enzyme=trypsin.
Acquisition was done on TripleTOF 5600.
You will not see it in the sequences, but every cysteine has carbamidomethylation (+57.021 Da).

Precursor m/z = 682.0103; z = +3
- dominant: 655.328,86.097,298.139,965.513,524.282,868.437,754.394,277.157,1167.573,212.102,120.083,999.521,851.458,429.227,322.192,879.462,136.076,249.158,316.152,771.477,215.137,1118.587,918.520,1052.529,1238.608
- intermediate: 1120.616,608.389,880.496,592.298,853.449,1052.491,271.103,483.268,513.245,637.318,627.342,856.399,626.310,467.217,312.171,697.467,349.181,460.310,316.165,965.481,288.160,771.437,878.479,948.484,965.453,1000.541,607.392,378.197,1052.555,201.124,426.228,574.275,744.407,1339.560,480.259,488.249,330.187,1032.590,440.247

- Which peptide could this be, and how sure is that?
  #1 DSIIYLTADSPNVMTTFR (very strong)

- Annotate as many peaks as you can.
  322.192: y2
524.282: y4
655.328: y5
754.394: y6
868.437: y7
965.481: y8
1052.529: y9
1238.608: y11
316.152: b3
429.227: b4
592.298: b5
637.318: y5-H2O
298.139: b3-H2O
288.160: a3
86.097: immonium L/I
120.083: immonium F
136.076: immonium Y

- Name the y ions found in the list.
  y2, y4, y5, y6, y7, y8, y9 and y11.